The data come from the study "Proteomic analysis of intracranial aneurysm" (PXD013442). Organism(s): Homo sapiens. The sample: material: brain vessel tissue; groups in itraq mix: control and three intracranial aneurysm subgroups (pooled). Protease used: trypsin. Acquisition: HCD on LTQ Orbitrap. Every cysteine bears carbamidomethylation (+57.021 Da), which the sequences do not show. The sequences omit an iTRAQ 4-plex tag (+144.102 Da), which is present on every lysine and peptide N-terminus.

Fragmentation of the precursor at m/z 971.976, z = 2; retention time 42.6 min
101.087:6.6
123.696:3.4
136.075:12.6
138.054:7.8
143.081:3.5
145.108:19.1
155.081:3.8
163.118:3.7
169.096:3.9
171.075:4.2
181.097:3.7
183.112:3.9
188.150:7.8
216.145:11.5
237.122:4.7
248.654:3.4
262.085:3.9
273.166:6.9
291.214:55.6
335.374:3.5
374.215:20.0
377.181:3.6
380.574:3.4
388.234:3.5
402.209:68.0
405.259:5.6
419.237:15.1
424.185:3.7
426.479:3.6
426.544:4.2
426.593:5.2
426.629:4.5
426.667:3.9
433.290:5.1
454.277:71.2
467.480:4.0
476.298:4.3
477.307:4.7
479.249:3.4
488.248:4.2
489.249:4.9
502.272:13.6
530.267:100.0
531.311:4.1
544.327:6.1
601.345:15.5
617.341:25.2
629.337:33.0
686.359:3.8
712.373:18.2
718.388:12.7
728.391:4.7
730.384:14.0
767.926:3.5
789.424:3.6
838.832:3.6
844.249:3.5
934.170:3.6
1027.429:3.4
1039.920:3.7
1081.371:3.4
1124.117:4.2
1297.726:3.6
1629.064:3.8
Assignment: AGEQVTYTCATYYK
Certainty: high, 99%
Theoretical neutral mass: 1941.9386 Da
Explained intensity: 72%
Bonds covered: 11 of 13
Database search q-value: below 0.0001
Taxon: Homo sapiens
Observed mass: 1941.937 Da
Order not shown by the fragments: Y7-C9
Labelled peaks: 530.267 (b4) | 454.277 (y2) | 402.209 (b3) | 291.214 (y1) | 629.337 (b5) | 617.341 (y3) | 374.215 (a3) | 145.108 (whole tag) | 712.373 (b6-H2O) | 601.345 (a5) | 730.384 (b6) | 502.272 (a4) | 718.388 (y4) | 136.075 (Y immonium) | 216.145 (b1) | 188.150 (a1) | 273.166 (b2) | 262.085 (internal TC) | 789.424 (y5)